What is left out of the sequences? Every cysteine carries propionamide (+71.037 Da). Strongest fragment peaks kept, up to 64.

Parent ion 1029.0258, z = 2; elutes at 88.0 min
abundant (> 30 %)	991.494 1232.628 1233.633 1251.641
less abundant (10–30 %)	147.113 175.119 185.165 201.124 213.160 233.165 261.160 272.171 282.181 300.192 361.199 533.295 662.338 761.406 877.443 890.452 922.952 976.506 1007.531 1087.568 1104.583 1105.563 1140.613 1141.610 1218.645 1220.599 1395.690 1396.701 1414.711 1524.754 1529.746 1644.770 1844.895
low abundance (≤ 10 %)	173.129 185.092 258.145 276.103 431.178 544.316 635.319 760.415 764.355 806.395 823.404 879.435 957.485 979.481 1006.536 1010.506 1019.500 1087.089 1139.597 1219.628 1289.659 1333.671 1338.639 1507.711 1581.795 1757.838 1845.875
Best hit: VLSLDDYFITEVEKEEK
P(correct): 99%
Formula: C93H145N19O33 | Error: +5.7 ppm | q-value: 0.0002 | Stretches of unproven order: K14-E16
Ions assigned: 147.113 -> y1 | 173.129 -> int LS-CO | 185.165 -> a2 | 201.124 -> int LS | 213.160 -> b2 | 233.165 -> int FI-CO | 258.145 -> y2-H2O | 261.160 -> int FI | 282.181 -> b3-H2O | 300.192 -> b3 | 431.178 -> int SLDD | 533.295 -> y4 | 662.338 -> y5 | 761.406 -> y6 | 806.395 -> b7 | 879.435 -> y14 2+ | 890.452 -> y7 | 922.952 -> y15 2+ | 979.481 -> y16 2+ | 991.494 -> y8 | 1087.568 -> y9-NH3 | 1104.583 -> y9 | 1233.633 -> y10-H2O | 1251.641 -> y10 | 1396.701 -> y11-H2O | 1414.711 -> y11 | 1524.754 -> b13 | 1529.746 -> y12 | 1644.770 -> y13 | 1757.838 -> y14 | 1844.895 -> y15

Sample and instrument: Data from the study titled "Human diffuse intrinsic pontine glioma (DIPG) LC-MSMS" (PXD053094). Derived from Homo sapiens. Sample conditions: material: anti-Flag immunoprecipitate from whole-cell lysate; extract: Flag affinity pull-down, SDS-PAGE gel bands. The protease here was trypsin. Spectra were recorded on Q Exactive HF using HCD fragmentation.